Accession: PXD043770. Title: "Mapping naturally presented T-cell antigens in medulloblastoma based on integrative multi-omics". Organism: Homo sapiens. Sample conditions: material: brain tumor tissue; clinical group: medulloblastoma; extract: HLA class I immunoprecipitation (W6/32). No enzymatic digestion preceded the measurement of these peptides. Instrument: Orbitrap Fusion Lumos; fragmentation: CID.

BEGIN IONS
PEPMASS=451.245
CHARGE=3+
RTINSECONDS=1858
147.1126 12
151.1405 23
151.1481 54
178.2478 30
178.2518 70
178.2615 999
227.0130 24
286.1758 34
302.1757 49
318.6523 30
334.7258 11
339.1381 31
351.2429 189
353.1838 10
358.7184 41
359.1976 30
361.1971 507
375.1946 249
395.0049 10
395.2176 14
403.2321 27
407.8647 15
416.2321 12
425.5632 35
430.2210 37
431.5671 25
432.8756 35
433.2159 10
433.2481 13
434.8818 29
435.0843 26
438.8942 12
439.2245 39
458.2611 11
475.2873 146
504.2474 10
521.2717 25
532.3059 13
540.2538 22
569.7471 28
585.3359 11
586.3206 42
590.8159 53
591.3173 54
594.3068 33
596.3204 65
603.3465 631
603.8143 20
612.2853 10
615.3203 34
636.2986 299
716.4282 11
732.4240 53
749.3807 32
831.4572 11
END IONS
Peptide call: KTYQDIQNTIK - 99%
PTMs: none
Chemical formula: C59H98N16O20
Intensity explained: 40%
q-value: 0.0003
From protein: DNA-directed RNA polymerase II subunit RPB1 (POLR2A, P24928)
Protein positions: 697-707
Species: Homo sapiens
Precursor neutral mass: 1350.713 Da
Residues the ladder does not order: K1-Q4, N8-I10
Explained peaks: 147.1126 is y1+ | 302.1757 is y5++ | 318.6523 is b5++ | 358.7184 is y6++ | 375.1946 is b6++ | 416.2321 is y7++ | 430.2210 is b7-H2O++ | 439.2245 is b7++ | 458.2611 is y4-NH3+ | 475.2873 is y4+ | 504.2474 is b4-NH3+ | 521.2717 is b4+ | 585.3359 is y5-H2O+ | 586.3206 is y5-NH3+ | 594.3068 is b10-H2O++ | 603.3465 is y5+ | 636.2986 is b5+ | 716.4282 is y6+ | 749.3807 is b6+ | 831.4572 is y7+